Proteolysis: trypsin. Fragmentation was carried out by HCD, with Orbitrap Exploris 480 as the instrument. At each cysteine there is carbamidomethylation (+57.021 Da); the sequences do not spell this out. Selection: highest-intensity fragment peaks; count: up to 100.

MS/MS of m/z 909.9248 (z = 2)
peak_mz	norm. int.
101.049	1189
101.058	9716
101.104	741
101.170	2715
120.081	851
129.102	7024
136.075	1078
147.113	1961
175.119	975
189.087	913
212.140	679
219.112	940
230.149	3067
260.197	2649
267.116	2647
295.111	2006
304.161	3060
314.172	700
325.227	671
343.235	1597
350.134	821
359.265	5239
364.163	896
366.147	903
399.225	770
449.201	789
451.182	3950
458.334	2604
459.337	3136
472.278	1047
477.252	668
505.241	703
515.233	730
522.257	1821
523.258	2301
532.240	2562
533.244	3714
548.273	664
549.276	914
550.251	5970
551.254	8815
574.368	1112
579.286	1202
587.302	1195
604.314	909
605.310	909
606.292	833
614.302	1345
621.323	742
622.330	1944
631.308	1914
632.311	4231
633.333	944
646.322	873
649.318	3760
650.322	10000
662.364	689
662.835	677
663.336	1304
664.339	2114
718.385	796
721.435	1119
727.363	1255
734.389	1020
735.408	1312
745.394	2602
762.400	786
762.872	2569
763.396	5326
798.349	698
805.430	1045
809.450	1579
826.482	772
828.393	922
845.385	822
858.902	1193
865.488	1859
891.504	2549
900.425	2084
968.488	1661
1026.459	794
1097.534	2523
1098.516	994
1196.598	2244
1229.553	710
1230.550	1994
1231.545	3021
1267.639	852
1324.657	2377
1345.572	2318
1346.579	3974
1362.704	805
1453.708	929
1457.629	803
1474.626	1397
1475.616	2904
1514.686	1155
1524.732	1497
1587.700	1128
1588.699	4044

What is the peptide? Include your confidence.
YMAEGAVEYAKELGCK (99%)

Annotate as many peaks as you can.
| m/z | ion |
|---|---|
| 129.102 | y1-H2O |
| 267.116 | a2 |
| 762.872 | y14(2+) |
| 1097.534 | y9 |
| 1324.657 | y12 |
| 1196.598 | y10 |
| 295.111 | b2 |
| 147.113 | y1 |
| 968.488 | y8 |
| 1524.732 | y14 |
| 727.363 | y13(2+) |
| 136.075 | immonium Y |
| 805.430 | y7 |
| 734.389 | y6 |
| 1453.708 | y13 |
| 828.393 | y15(2+) |
| 549.276 | y9(2+) |
| 366.147 | b3 |
| 364.163 | y3 |
| 1267.639 | y11 |
| 606.292 | y5 |
| 662.835 | y12(2+) |
| 477.252 | y4 |

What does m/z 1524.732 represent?
m/z 1524.732 is labelled y14, which refers to the last 14 residues (AEGAVEYAKELGCK), charge 1+.

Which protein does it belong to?
fructose-bisphosphate aldolase (DWW10_03040, A0A412YI05, Bacteroides intestinalis), residues 70 to 85; number of other genes with the same peptide: 2.